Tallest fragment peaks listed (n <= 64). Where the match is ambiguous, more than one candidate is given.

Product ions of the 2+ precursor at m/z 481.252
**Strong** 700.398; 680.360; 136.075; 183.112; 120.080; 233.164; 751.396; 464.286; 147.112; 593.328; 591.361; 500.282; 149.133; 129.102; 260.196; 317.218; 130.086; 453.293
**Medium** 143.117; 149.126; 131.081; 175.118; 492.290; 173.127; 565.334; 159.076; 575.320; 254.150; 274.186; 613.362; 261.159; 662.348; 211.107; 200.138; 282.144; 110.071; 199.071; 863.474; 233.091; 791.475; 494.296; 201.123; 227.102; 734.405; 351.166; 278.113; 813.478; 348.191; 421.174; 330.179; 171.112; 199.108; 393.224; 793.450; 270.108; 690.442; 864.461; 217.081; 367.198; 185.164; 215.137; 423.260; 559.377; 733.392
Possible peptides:
* [-17.0265]-QVASEFGLK [0.99]
Modifications: cyclisation to pyroglutamate on the N-terminus; Chemical formula: C44H68N10O14; Explained intensity: 51%; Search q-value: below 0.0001; Protein's organism: Homo sapiens; Precursor neutral mass: 960.489 Da
Assignments: 120.080: immonium F | 129.102: y(1)-H2O | 130.086: y(1)-NH3 | 131.081: int(AS-CO) | 143.117: int(VA-CO) | 147.112: y(1) | 159.076: int(AS) | 171.112: int(VA) | 183.112: a(2) | 199.071: int(SE-H2O) | 211.107: b(2) | 217.081: int(SE) | 254.150: a(3) | 260.196: y(2) | 282.144: b(3) | 317.218: y(3) | 351.166: b(4)-H2O | 367.198: y(7)-H2O(2+) | 421.174: int(SEFG) | 464.286: y(4) | 575.320: y(5)-H2O | 593.328: y(5) | 662.348: y(6)-H2O | 680.360: y(6) | 733.392: y(7)-H2O | 751.396: y(7)
Likely also present: FLSLPEVR (2+, m/z 480.78): 175.118: y(1) | 261.159: b(2) | 274.186: y(2) | 348.191: b(3) | 500.282: y(4) | 613.362: y(5) | 700.398: y(6) | 813.478: y(7)

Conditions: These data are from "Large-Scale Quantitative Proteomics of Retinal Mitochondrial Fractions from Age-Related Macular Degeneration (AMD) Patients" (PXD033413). The biological material was derived from Homo sapiens. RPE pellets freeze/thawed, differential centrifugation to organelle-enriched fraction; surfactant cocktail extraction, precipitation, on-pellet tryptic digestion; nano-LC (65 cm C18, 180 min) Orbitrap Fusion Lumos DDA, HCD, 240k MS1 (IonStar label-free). Sample details: material: retinal pigment epithelium, organelle-enriched fraction; clinical group: early AMD (Minnesota Grading System stage 2). The peptides result from digestion with trypsin. These spectra were measured on Orbitrap Fusion Lumos.